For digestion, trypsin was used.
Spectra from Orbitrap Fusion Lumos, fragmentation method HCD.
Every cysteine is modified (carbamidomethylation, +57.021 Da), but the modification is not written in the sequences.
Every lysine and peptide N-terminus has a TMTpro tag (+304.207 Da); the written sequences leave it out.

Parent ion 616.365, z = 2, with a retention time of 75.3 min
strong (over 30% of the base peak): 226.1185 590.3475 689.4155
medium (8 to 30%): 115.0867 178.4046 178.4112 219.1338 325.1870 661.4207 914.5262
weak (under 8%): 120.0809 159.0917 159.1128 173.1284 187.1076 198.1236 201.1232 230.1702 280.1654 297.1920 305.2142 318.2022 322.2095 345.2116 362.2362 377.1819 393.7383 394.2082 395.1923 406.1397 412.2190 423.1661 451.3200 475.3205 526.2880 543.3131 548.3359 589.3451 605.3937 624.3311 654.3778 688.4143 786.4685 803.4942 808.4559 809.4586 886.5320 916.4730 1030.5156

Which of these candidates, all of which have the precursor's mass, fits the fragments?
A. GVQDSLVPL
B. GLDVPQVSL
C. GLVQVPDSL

Result: B, GLDVPQVSL. b and y ions matched to peaks: 1 for A, 9 for B and 3 for C.

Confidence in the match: 99%
Annotation: 219.1338 y2, 318.2022 y3, 543.3131 y5, 362.2362 b1, 475.3205 b2, 590.3475 b3, 689.4155 b4, 786.4685 b5, 914.5262 b6, 201.1232 y2-H2O, 526.2880 y5-NH3, 661.4207 a4, 886.5320 a6, 159.1128 int(VS-CO), 187.1076 int(VS), 198.1236 int(PQ-CO), 226.1185 int(PQ), 325.1870 int(VPQ), 412.2190 int(PQVS), 305.2142 tag ion